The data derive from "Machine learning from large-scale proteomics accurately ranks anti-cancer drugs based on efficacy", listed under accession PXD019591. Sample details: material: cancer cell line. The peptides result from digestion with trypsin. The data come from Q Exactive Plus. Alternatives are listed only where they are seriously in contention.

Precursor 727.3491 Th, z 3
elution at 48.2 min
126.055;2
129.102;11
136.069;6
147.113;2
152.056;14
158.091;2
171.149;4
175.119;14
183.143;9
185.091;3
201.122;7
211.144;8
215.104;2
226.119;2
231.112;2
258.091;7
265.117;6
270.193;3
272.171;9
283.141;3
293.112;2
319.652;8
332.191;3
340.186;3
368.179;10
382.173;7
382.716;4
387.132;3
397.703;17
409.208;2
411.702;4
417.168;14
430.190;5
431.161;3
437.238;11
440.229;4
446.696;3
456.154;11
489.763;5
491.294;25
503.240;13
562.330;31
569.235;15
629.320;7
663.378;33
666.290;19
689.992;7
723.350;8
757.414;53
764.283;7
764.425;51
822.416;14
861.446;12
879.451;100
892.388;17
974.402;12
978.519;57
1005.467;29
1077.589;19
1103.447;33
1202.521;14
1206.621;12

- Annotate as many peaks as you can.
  [(175.119, "y1"), (491.294, "y4"), (562.330, "y5"), (663.378, "y6"), (332.191, "y6++"), (764.425, "y7"), (382.716, "y7++"), (879.451, "y8"), (440.229, "y8++"), (978.519, "y9"), (489.763, "y9++"), (1077.589, "y10"), (1206.621, "y11"), (757.414, "y14++"), (211.144, "b2"), (974.402, "b8"), (1103.447, "b9"), (1202.521, "b10"), (158.091, "y1-NH3"), (861.446, "y8-H2O"), (569.235, "b5-H3PO4"), (666.290, "b6-H3PO4"), (1005.467, "b9-H3PO4"), (215.104, "internal VD"), (258.091, "internal PC(cam)"), (340.186, "internal PLE"), (387.132, "internal PC(cam)E"), (437.238, "internal PPLE")]

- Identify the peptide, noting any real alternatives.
  #1 IPC(cam)ES(ph)PPLEVVDTTASTKR	99%

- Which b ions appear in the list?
  b2, b8, b9 and b10.

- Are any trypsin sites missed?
  1: after K18.

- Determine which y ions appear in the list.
  y1, y4, y5, y6, y7, y8, y9, y10, y11 and y14.